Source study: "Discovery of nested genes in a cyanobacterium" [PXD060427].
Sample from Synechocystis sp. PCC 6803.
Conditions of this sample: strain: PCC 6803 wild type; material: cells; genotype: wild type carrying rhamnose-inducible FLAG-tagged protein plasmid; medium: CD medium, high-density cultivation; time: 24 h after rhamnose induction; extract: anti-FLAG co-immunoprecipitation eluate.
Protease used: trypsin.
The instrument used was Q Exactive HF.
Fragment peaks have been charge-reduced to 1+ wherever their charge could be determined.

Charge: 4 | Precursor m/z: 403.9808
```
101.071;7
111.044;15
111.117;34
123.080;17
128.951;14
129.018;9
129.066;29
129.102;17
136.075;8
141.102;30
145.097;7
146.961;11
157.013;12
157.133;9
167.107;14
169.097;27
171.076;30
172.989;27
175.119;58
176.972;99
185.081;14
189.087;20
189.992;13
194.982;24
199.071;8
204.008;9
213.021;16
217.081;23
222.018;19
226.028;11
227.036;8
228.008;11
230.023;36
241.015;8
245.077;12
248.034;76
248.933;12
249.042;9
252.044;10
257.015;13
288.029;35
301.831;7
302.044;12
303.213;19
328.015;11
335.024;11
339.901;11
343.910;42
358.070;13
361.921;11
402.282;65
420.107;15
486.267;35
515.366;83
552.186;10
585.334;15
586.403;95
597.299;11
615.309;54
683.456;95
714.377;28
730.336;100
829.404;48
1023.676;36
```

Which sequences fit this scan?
{"TDETRLDVPAIVKR": "99%"}

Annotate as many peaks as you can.
175.119 -> y1, 303.213 -> y2, 402.282 -> y3, 515.366 -> y4, 586.403 -> y5, 683.456 -> y6, 217.081 -> b2, 199.071 -> b2-H2O, 189.087 -> a2, 486.267 -> int TRLD

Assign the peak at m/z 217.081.
m/z 217.081: b2, the first 2 residues (TD), charge 1+.